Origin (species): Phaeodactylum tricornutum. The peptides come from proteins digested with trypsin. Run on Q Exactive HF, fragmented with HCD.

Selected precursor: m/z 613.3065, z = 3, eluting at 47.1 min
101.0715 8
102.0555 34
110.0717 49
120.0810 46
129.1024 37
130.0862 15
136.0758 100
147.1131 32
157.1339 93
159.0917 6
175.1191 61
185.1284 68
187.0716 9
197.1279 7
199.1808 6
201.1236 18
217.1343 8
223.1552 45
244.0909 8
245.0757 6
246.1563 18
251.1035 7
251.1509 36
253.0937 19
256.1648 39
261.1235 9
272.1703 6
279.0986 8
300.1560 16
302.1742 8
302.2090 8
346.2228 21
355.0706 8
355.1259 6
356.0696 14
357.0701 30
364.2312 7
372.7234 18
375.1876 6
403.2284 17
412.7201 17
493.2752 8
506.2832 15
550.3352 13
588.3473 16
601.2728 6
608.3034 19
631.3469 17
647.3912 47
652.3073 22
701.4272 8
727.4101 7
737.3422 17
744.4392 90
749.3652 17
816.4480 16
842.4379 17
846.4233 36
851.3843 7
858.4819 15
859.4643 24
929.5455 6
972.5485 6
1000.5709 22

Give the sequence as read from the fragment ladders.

Precursor record: m/z 613.3065 | charge 3+ | neutral mass 1836.898 Da.

The y-ion series, read from the C-terminus, with a start of 19.018 (water plus a proton):
y1 175.1191: +156.1013 = R
y? 550.3352: +375.2161 = an open gap
y? 647.3912: +97.0560 = P
y? 744.4392: +97.0480 = P
y? 858.4819: +114.0427 = N
MH+ exceeds the last y ion by 979.42, corresponding to an open gap

b ions: N-terminus first, starting mass one proton (1.007):
b2 251.1509: +250.1436 = maybe H + L/I; order not shown
b3 364.2312: +113.0803 = L/I
b4 493.2752: +129.0440 = E
b5 608.3034: +115.0282 = D
b6 737.3422: +129.0388 = E
b7 851.3843: +114.0421 = N

Given the precursor mass, the b ion at 851.3843 and the y ion at 858.4819 break bonds that are 129.05 apart: E

Reading, N- to C-terminus: (250.1436 Da)LEDENENPP(375.2161 Da)R (unresolved stretches are given as masses). L stands for leucine or isoleucine, which have the same mass.

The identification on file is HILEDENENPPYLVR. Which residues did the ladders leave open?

The gap of 250.1436 is HI, calculated 250.143.
The gap of 375.2161 is YLV, calculated 375.216.
Calculated mass 1836.901 Da; observed 1836.898 Da.

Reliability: 99%
Annotation:
102.0555 → immonium E
110.0717 → immonium H
136.0758 → immonium Y
175.1191 → y1
223.1552 → a2
251.1509 → b2
346.2228 → b3-H2O
364.2312 → b3
372.7234 → y6^2+
493.2752 → b4
550.3352 → y4
608.3034 → b5
647.3912 → y5
727.4101 → y6-NH3
737.3422 → b6
744.4392 → y6
851.3843 → b7
858.4819 → y7